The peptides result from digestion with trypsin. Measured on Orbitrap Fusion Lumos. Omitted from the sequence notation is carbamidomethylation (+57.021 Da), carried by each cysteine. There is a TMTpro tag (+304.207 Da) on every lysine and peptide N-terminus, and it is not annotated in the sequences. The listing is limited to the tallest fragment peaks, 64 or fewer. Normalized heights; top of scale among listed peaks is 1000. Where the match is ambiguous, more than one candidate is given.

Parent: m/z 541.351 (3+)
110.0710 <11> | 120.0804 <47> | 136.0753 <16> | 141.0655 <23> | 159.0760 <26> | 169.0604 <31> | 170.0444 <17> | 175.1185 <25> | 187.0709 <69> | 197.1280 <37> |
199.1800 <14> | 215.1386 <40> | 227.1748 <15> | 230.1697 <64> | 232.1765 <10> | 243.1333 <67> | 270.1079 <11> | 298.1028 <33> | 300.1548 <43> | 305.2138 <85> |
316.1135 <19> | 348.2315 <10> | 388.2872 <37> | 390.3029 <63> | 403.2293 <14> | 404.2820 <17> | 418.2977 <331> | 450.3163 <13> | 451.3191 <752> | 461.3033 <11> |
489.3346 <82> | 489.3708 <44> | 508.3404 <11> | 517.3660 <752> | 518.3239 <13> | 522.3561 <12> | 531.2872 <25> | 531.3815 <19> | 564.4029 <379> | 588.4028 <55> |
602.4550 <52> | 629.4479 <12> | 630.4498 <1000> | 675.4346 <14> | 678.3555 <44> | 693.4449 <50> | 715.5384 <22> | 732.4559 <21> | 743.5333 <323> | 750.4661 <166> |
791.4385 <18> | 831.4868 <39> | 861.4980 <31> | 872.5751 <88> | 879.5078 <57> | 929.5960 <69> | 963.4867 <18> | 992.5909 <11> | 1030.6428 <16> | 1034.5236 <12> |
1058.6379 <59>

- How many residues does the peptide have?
  9 residues.

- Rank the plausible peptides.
  LVILEGELK (99%)

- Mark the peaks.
  int EG-CO 159.0760
int EG-H2O 169.0604
int EG 187.0709
int IL-CO 199.1800
int LE-CO 215.1386
int IL 227.1748
int LE 243.1333
int EGE-H2O 298.1028
int LEG 300.1548
whole tag 305.2138
int EGE 316.1135
a1 390.3029
b1 418.2977
y1 451.3191
a2 489.3708
b2 517.3660
y2 564.4029
a3 602.4550
b3 630.4498
y3-H2O 675.4346
y3 693.4449
a4 715.5384
y4-H2O 732.4559
b4 743.5333
y4 750.4661
y5-H2O 861.4980
b5 872.5751
y5 879.5078
b6 929.5960
y6 992.5909
a7 1030.6428
b7 1058.6379

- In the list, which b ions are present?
  b1, b2, b3, b4, b5, b6 and b7.

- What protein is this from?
  Tropomyosin alpha-4 chain (Tpm4, Q6IRU2), residues 133 to 141.